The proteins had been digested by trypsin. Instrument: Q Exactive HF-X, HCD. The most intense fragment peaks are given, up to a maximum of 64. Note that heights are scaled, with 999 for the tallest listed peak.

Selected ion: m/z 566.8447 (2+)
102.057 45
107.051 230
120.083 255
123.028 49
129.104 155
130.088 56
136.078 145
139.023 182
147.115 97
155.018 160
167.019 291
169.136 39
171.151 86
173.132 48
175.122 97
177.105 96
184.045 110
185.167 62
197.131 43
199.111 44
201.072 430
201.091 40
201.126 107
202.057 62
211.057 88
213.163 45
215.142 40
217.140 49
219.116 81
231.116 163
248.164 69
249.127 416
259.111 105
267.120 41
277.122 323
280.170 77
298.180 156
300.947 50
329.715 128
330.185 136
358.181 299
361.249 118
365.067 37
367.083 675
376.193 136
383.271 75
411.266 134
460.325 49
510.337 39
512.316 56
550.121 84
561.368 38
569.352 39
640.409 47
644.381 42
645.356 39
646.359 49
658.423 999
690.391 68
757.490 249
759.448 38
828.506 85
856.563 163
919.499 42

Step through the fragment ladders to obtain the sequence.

Precursor m/z = 566.8447, charge = 2+, neutral mass = 1131.675 Da.

y series, read from the C-terminus, starting from water plus a proton (19.018):
y1 147.115: +128.097 = K
y2 248.164: +101.049 = T
y3 361.249: +113.085 = L/I
y5 561.368: +200.119 = possibly L/I + S, or T + V
y6 658.423: +97.055 = P
y7 757.490: +99.067 = V
y8 856.563: +99.073 = V
Delta mass, final y ion to intact peptide (MH+): 276.12 = possibly E + F

b ladder (N-terminus first), start = proton (1.007):
b2 277.122: +276.115 = possibly E + F
b3 376.193: +99.071 = V

Reading, N- to C-terminus: {276.115}VVP{200.119}LTK (unresolved stretches are given as masses). I and L are not distinguished.

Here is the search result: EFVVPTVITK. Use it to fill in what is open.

The gap of 276.115 is EF, calculated 276.111.
The gap of 200.119 is TV, calculated 200.116.
The peptide's calculated mass is 1131.654 Da.

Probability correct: 99%
Fragment matches: 147.115: y1, 248.164: y2, 361.249: y3, 561.368: y5, 658.423: y6, 329.715: y6²⁺, 757.490: y7, 856.563: y8, 277.122: b2, 376.193: b3, 129.104: y1-H2O, 130.088: y1-NH3, 640.409: y6-H2O, 259.111: b2-H2O, 358.181: b3-H2O, 102.057: a1, 249.127: a2, 169.136: int(VP-CO), 173.132: int(TV-CO), 185.167: int(VI-CO), 197.131: int(VP), 199.111: int(PT), 201.126: int(TV), 213.163: int(VI), 215.142: int(IT), 280.170: int(VPT-H2O), 298.180: int(VPT), 411.266: int(PTVI), 512.316: int(PTVIT), 120.083: imm F